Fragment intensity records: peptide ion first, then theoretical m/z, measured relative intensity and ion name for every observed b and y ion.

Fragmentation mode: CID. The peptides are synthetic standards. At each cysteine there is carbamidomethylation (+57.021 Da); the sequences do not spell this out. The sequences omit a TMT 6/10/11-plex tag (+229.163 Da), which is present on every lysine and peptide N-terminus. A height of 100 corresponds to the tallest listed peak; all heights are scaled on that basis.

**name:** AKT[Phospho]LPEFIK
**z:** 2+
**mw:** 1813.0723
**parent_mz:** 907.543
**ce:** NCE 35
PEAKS
301.207 -> 3 b(1)+
376.276 -> 42 y(1)+
431.765 -> 1 y(5)++
489.360 -> 12 y(2)+
589.833 -> 1 b(6)++
636.428 -> 30 y(3)+
658.465 -> 16 b(2)+
663.367 -> 5 b(7)++
719.909 -> 22 b(8)++
757.443 -> 4 y(8)++
765.471 -> 5 y(4)+
839.479 -> 1 b(3)+
862.524 -> 100 y(5)+
952.563 -> 9 b(4)+
975.608 -> 99 y(6)+
1156.622 -> 1 y(7)+
1178.659 -> 7 b(6)+
1325.727 -> 5 b(7)+
1438.811 -> 12 b(8)+

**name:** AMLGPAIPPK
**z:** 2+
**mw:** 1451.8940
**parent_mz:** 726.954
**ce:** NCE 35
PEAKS
301.207 -> 7 b(1)+
376.276 -> 42 y(1)+
432.248 -> 17 b(2)+
473.328 -> 8 y(2)+
545.332 -> 23 b(3)+
570.381 -> 100 y(3)+
602.353 -> 25 b(4)+
683.465 -> 8 y(4)+
699.406 -> 3 b(5)+
770.443 -> 31 b(6)+
851.555 -> 13 y(6)+
883.527 -> 80 b(7)+
908.577 -> 15 y(7)+
1021.661 -> 5 y(8)+
1152.701 -> 2 y(9)+

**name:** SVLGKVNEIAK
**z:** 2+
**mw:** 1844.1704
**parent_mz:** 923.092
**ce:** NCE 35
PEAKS
317.202 -> 20 b(1)+
376.276 -> 90 y(1)+
402.245 -> 6 y(5)++
416.271 -> 49 b(2)+
447.313 -> 55 y(2)+
472.321 -> 12 b(5)++
521.855 -> 2 b(6)++
529.355 -> 62 b(3)+
560.397 -> 70 y(3)+
578.876 -> 6 b(7)++
586.376 -> 17 b(4)+
630.408 -> 23 y(7)++
643.398 -> 60 b(8)++
658.919 -> 40 y(8)++
689.440 -> 40 y(4)+
699.940 -> 38 b(9)++
715.461 -> 42 y(9)++
735.458 -> 100 b(10)++
764.995 -> 47 y(10)++
803.482 -> 74 y(5)+
902.551 -> 73 y(6)+
943.634 -> 72 b(5)+
1042.703 -> 72 b(6)+
1156.745 -> 30 b(7)+
1259.809 -> 19 y(7)+
1285.788 -> 93 b(8)+
1316.830 -> 92 y(8)+
1398.872 -> 63 b(9)+
1429.914 -> 53 y(9)+
1469.909 -> 97 b(10)+
1528.983 -> 17 y(10)+

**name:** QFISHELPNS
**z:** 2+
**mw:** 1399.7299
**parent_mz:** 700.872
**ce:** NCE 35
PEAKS
220.093 -> 1 y(2)+
317.146 -> 40 y(3)+
421.740 -> 4 b(5)++
430.230 -> 9 y(4)+
486.261 -> 36 b(6)++
505.297 -> 3 b(2)+
542.803 -> 44 b(7)++
559.272 -> 2 y(5)+
591.329 -> 9 b(8)++
618.381 -> 8 b(3)+
648.351 -> 18 b(9)++
705.413 -> 3 b(4)+
783.363 -> 3 y(7)+
842.472 -> 9 b(5)+
971.515 -> 22 b(6)+
1084.599 -> 100 b(7)+

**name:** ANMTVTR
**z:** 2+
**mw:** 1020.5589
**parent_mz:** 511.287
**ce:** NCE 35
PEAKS
175.119 -> 43 y(1)+
276.167 -> 13 y(2)+
301.207 -> 22 b(1)+
361.187 -> 3 y(6)++
375.235 -> 8 y(3)+
415.250 -> 25 b(2)+
476.283 -> 17 y(4)+
546.291 -> 25 b(3)+
607.323 -> 16 y(5)+
647.338 -> 63 b(4)+
721.366 -> 36 y(6)+
746.407 -> 100 b(5)+
847.455 -> 71 b(6)+

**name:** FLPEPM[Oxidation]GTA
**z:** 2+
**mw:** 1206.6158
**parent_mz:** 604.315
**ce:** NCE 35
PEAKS
248.124 -> 3 y(3)+
377.239 -> 3 b(1)+
490.323 -> 29 b(2)+
492.212 -> 81 y(5)+
587.375 -> 3 b(3)+
716.418 -> 100 b(4)+
718.308 -> 27 y(7)+
831.392 -> 2 y(8)+
960.506 -> 9 b(6)+
1017.528 -> 4 b(7)+

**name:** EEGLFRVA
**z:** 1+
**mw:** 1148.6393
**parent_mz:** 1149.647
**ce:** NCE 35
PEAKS
345.224 -> 1 y(3)+
359.213 -> 5 b(1)+
488.255 -> 10 b(2)+
492.293 -> 3 y(4)+
545.277 -> 14 b(3)+
605.377 -> 2 y(5)+
658.361 -> 25 b(4)+
662.398 -> 98 y(6)+
791.441 -> 100 y(7)+
805.429 -> 26 b(5)+
961.530 -> 83 b(6)+
1060.599 -> 46 b(7)+

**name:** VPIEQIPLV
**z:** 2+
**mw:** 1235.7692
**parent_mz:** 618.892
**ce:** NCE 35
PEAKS
231.170 -> 2 y(2)+
328.223 -> 69 y(3)+
329.239 -> 13 b(1)+
441.307 -> 4 y(4)+
539.375 -> 2 b(3)+
569.366 -> 3 y(5)+
668.418 -> 2 b(4)+
796.477 -> 6 b(5)+
908.545 -> 7 y(8)+
909.561 -> 100 b(6)+